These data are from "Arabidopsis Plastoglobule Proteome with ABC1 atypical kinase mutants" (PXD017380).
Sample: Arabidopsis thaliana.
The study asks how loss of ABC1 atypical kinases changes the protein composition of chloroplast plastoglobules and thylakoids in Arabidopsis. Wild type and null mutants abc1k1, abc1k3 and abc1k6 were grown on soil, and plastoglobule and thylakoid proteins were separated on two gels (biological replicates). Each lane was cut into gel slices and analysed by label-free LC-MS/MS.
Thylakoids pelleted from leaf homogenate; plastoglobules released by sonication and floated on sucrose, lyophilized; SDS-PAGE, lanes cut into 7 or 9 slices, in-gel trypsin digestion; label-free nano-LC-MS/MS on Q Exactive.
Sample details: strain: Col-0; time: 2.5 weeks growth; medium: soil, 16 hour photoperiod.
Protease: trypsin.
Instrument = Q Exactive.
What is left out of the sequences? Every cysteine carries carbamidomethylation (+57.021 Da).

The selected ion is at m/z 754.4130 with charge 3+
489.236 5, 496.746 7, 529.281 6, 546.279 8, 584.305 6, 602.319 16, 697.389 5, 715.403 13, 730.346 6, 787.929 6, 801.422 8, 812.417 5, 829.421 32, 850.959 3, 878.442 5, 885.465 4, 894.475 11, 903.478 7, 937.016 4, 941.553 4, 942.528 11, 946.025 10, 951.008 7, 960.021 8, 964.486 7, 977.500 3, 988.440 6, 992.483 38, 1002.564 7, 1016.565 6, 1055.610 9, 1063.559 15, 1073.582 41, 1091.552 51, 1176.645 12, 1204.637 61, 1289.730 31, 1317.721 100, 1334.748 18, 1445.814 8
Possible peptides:
  ISRGDGGSVYVLIKEGSSLLNP: 0.99
Error: +4.8 ppm; Share of listed intensity explained: 79%; Bond coverage: 13 of 21; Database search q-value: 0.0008; Measured neutral mass: 2260.217 Da; Order not fixed by the main ion series: I1-D5, G6-S8, G16-S18
Fragment matches: b5 (529.28) | b8 (730.35) | b9 (829.42) | b10 (992.48) | b10++ (496.75) | b11 (1091.55) | b11++ (546.28) | b12 (1204.64) | b13 (1317.72) | b14 (1445.81) | b15++ (787.93) | b18++ (903.48) | b19++ (960.02) | b20++ (1016.57) | b21++ (1073.58) | b17-H2O++ (850.96) | b18-H2O++ (894.48) | b19-H2O++ (951.01) | a9 (801.42) | a10 (964.49) | a11 (1063.56) | a12 (1176.65) | a13 (1289.73)